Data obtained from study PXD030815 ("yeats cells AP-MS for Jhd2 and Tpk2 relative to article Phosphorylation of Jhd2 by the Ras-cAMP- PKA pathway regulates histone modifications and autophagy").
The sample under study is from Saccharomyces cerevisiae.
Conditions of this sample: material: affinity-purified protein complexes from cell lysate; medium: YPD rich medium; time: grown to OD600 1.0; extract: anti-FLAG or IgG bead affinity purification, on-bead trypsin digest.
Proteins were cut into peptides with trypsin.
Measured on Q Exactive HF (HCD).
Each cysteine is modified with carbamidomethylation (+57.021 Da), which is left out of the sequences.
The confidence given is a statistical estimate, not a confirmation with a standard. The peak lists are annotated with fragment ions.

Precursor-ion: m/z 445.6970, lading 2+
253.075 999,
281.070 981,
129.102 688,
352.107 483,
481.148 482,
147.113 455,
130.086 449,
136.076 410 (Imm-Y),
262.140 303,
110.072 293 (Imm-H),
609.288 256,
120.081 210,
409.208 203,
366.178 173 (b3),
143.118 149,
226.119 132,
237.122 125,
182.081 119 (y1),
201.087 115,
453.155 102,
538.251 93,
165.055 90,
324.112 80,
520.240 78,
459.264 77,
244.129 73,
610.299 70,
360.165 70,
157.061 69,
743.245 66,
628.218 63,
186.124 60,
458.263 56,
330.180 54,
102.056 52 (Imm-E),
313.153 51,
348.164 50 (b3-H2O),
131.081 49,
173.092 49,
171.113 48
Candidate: VEHVEDY, outside chance, 30%
Neutral mass: 889.379 Da